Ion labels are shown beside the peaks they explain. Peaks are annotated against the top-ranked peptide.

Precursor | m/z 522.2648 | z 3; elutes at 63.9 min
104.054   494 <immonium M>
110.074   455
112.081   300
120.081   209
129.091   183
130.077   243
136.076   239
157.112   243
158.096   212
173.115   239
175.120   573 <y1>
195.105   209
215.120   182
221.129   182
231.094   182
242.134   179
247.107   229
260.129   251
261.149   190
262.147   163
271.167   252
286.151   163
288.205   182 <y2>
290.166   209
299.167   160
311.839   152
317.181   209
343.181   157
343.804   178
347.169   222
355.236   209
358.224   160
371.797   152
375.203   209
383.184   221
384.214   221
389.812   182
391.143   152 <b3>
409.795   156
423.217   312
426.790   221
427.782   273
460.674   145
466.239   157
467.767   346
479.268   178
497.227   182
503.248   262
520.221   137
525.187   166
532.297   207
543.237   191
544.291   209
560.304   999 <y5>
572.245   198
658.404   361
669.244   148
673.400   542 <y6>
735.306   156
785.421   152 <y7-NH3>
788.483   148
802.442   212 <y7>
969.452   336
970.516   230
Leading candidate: MMQTSAIELGQSLR (0.90)
Modifications: none
Chemical formula: C64H113N19O22S2
Monoisotopic mass: 1563.7749 Da
Precursor error: -1.5 ppm
Explained intensity: 22%
Cleavages seen: 6 of 13
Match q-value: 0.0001
Organism: Corynebacterium glutamicum
Stretches of unproven order: M1-Q3, T4-I7, G10-S12

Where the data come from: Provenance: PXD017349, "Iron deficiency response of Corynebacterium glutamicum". The sample material stems from Corynebacterium glutamicum ATCC 13032. The sample: strain: ATCC 13032; genotype: wild type; material: cells; medium: glucose minimal medium; time: late exponential phase; treatment: regular iron; dose: 36 µM iron. The protease used was trypsin. Spectra were acquired on TripleTOF 6600.